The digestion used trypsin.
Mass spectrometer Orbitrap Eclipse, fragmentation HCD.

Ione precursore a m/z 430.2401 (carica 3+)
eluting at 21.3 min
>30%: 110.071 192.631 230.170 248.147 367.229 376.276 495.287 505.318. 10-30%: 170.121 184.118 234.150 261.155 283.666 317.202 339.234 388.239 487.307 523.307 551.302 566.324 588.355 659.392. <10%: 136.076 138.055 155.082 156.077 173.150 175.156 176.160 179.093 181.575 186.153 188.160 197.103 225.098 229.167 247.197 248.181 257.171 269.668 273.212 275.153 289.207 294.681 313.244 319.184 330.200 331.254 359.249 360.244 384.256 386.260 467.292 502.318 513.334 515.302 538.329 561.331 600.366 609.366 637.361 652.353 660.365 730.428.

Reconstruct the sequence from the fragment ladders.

Neutral precursor mass: 1287.698 Da, from m/z 430.2401 at charge 3+.

y-ion series, C-terminus onward, starting at 19.018 (water plus a proton):
y1 376.276: +357.258 = K(+229.16)
y2 505.318: +129.042 = E
y3 652.353: +147.035 = M(+15.99)
Gap from the last y ion to MH+: 636.35 = a gap that this step does not resolve

For the b series, read from the N-terminus and start from a proton (1.007):
b1 367.229: +366.222 = H with the terminal +229.16
b2 495.287: +128.058 = Q
b3 566.324: +71.037 = A
b4 637.361: +71.037 = A
Between the last b ion and the whole peptide (MH+ - H2O): 633.33 = a gap that this step does not resolve

Peptide: (+229.16)-HQAAM(+15.99)EK(+229.16) | calculated mass: 1287.701 Da.

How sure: very strong, 99%
Interpreted peaks: 110.071: immonium H, 184.118: b1²⁺, 230.170: intact tag, 248.147: b2²⁺, 275.153: b3-NH3²⁺, 283.666: b3²⁺, 319.184: b4²⁺, 339.234: a1, 359.249: y1-NH3, 367.229: b1, 376.276: y1, 467.292: a2, 487.307: y2-H2O, 495.287: b2, 505.318: y2, 538.329: a3, 566.324: b3, 588.355: y3-CH4SO, 609.366: a4, 637.361: b4, 652.353: y3, 659.392: y4-CH4SO, 730.428: y5-CH4SO